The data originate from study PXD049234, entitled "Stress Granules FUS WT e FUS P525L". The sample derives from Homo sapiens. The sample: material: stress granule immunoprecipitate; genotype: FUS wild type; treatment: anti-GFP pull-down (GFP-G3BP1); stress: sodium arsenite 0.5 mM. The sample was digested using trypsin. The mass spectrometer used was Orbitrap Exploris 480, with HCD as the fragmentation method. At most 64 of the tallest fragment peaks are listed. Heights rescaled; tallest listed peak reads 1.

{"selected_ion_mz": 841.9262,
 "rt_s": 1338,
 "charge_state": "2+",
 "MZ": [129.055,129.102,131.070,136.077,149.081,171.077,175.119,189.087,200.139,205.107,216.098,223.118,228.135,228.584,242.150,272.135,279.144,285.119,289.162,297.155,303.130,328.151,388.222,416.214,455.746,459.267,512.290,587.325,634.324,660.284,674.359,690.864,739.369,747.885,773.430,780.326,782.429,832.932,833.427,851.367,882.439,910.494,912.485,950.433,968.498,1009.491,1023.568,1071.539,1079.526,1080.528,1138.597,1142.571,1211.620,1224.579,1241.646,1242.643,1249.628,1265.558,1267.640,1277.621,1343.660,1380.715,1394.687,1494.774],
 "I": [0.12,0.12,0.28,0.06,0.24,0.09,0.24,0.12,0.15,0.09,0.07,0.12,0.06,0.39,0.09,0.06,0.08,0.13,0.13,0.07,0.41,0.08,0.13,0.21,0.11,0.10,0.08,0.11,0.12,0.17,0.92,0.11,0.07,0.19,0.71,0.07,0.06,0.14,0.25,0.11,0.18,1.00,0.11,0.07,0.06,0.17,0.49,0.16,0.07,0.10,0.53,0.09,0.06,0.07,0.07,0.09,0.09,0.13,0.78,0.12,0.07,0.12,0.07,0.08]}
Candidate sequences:
1. STNIEDLHVSQAVNR 0.99
Formula: C69H115N23O26 | Mass error: -0.3 ppm | Bonds covered: 12 of 14 | Protein: Centrosomal protein 20 (CEP20, Q96NB1) | Protein positions: 160-174 | Protein's organism: Homo sapiens | Measured neutral mass: 1681.838 Da | Stretches of unproven order: S1-T2, A12-V13
Fragment ions:
| m/z | ion |
|---|---|
| 171.077 | b2-H2O |
| 175.119 | y1 |
| 189.087 | b2 |
| 200.139 | NI-CO internal |
| 216.098 | TN internal |
| 228.135 | NI internal |
| 272.135 | y2-NH3 |
| 285.119 | b3-H2O |
| 289.162 | y2 |
| 303.130 | b3 |
| 388.222 | a4 |
| 416.214 | b4 |
| 455.746 | y8 2+ |
| 459.267 | y4 |
| 512.290 | y9 2+ |
| 587.325 | y5 |
| 634.324 | y11 2+ |
| 660.284 | b6 |
| 674.359 | y6 |
| 690.864 | y12 2+ |
| 739.369 | y13-NH3 2+ |
| 747.885 | y13 2+ |
| 773.430 | y7 |
| 832.932 | precursor-H2O 2+ |
| 833.427 | precursor-H2O 2+ isotope |
| 910.494 | y8 |
| 1009.491 | b9 |
| 1023.568 | y9 |
| 1138.597 | y10 |
| 1224.579 | b11 |
| 1249.628 | y11-H2O |
| 1267.640 | y11 |
| 1277.621 | b12-H2O |
| 1380.715 | y12 |
| 1394.687 | b13 |
| 1494.774 | y13 |